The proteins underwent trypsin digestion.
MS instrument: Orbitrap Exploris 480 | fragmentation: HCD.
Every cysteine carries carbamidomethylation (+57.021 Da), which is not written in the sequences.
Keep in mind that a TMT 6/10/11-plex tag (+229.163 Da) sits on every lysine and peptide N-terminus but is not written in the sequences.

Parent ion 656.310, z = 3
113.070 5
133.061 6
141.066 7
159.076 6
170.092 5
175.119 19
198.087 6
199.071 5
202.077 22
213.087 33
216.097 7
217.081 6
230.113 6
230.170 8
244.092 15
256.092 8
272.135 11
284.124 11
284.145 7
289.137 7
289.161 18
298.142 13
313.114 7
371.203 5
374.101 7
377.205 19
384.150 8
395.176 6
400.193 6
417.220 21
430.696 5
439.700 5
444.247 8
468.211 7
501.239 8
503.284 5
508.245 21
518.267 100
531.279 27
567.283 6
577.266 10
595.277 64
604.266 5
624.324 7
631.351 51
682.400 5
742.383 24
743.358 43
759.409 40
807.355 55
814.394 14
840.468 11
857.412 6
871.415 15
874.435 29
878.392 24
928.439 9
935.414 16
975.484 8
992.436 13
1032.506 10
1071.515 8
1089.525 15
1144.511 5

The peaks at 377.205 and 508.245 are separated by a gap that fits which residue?
A gap of 131.040 fits methionine (M), residue mass 131.040.

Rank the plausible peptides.
M[Oxidation]MSPDAGGTDQITQNR
ID confidence: 0.95

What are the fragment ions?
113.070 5 ?
133.061 6 ?
141.066 7 GT-18 internal
159.076 6 GT internal
170.092 5 ?
175.119 19 y1
198.087 6 GGT-18 internal
199.071 5 TD-18 internal
202.077 22 ?
213.087 33 PD internal
216.097 7 GGT internal
217.081 6 TD internal
230.113 6 TQ internal
230.170 8 tag ion
244.092 15 DQ internal
256.092 8 ?
272.135 11 y2-17
284.124 11 PDA internal
284.145 7 ?
289.137 7 ?
289.161 18 y2
298.142 13 ?
313.114 7 ?
371.203 5 y6-18(2+)
374.101 7 ?
377.205 19 b1
384.150 8 ?
395.176 6 ?
400.193 6 y3-17
417.220 21 y3
430.696 5 ?
439.700 5 ?
444.247 8 b2-64
468.211 7 ?
501.239 8 y4-17
503.284 5 ?
508.245 21 b2
518.267 100 y4
531.279 27 b3-64
567.283 6 a3
577.266 10 b3-18
595.277 64 b3
604.266 5 ?
624.324 7 ?
631.351 51 y5
682.400 5 ?
742.383 24 y6-17
743.358 43 b5-64
759.409 40 y6
807.355 55 b5
814.394 14 b6-64
840.468 11 ?
857.412 6 y7-17
871.415 15 b7-64
874.435 29 y7
878.392 24 b6
928.439 9 b8-64
935.414 16 b7
975.484 8 y8
992.436 13 b8
1032.506 10 y9
1071.515 8 y10-18
1089.525 15 y10
1144.511 5 b10-64

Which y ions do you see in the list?
y1, y2, y3, y4, y5, y6, y7, y8, y9 and y10.